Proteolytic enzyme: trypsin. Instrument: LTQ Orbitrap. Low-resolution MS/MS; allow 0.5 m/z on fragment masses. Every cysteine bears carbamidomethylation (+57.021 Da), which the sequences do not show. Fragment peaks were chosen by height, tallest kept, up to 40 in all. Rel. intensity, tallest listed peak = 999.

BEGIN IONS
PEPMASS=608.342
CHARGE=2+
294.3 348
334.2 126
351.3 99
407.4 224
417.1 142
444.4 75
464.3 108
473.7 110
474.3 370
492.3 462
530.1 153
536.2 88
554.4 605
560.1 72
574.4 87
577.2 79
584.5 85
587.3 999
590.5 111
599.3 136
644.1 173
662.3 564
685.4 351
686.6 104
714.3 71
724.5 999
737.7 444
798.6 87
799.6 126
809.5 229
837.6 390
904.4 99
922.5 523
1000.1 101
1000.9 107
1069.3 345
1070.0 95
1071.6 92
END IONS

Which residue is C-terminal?
K, lysine.

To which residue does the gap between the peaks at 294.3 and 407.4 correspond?
A difference of 113.1 is observed; it matches leucine or isoleucine (L/I), residue mass 113.1.

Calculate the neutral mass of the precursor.
Using (m/z − 1.00728) × 2, the mass is 1214.669 Da.

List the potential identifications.
GSAYLIGFLFK (secure, 99%)

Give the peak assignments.
294.3 = y2, 351.3 = a4, 407.4 = y3, 464.3 = a5, 474.3 = b5-H2O, 492.3 = b5, 554.4 = y4, 587.3 = b6-H2O, 599.3 = prec-H2O 2+, 662.3 = b7, 724.5 = y6, 809.5 = b8, 837.6 = y7, 922.5 = b9, 1071.6 = y9